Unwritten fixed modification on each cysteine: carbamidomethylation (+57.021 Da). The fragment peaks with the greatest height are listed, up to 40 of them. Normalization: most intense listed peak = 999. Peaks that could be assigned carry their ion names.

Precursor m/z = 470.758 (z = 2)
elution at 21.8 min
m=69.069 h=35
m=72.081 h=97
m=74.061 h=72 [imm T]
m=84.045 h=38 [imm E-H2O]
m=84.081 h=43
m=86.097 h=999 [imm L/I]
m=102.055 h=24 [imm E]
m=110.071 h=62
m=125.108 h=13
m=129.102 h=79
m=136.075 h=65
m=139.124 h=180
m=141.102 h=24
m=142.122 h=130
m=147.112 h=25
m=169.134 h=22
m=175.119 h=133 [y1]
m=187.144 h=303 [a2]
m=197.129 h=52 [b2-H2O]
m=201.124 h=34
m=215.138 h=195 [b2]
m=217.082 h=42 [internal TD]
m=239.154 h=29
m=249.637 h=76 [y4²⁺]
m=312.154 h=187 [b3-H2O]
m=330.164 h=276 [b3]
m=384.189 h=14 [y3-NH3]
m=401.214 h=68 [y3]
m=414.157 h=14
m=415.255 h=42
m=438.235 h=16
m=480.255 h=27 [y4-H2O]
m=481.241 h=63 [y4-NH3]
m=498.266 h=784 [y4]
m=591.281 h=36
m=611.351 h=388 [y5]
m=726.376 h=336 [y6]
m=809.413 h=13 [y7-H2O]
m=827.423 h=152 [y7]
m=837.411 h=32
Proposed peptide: ITDLPPER
Est. probability: 99%
Elemental formula: C41H69N11O14 | Theoretical neutral mass: 939.5025 Da | Protein match: Phosphatidylserine decarboxylase proenzyme 2 (PSD2, A0A8S9A5E1) | Position in protein: 230-237 | Measured neutral mass: 939.501 Da | Stretches of unproven order: P6-E7

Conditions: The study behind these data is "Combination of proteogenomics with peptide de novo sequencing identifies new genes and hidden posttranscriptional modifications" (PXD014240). Species sampled: Sordaria macrospora. Digestion was done with trypsin.